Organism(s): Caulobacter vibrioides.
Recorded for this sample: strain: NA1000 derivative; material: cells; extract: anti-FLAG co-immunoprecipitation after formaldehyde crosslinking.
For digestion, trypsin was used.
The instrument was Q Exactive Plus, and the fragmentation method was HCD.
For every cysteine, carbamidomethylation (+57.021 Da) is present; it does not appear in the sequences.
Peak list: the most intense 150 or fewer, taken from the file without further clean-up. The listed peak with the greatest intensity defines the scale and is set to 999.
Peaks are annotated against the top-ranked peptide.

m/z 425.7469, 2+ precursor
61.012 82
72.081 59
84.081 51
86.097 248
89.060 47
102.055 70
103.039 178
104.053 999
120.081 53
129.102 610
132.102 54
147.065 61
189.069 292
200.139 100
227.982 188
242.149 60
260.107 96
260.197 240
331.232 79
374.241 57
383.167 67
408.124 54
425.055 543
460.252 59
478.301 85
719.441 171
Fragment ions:
84.081  imm(K-NH3)
86.097  imm(L/I)
104.053  imm(M)
120.081  imm(F)
132.102  y(1)
189.069  b(2)
200.139  internal AK
242.149  internal GAL
260.107  b(3)
260.197  y(2)
331.232  y(3)
478.301  y(4)
719.441  y(7)
First choice: MGALFAKL
Certainty: 99%
Next best: none close
Calculated monoisotopic mass: 849.4782 Da | Share of listed intensity explained: 55% | Backbone bonds with an ion: 7 of 7 | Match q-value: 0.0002 | Source protein: Nonspecific lipid-transfer protein (CCNA_02337, A0A0H3CBU0) | Location: 94-101 | Taxon: Caulobacter vibrioides | Precursor neutral mass: 849.479 Da | Cleavage: one end was not made by the enzyme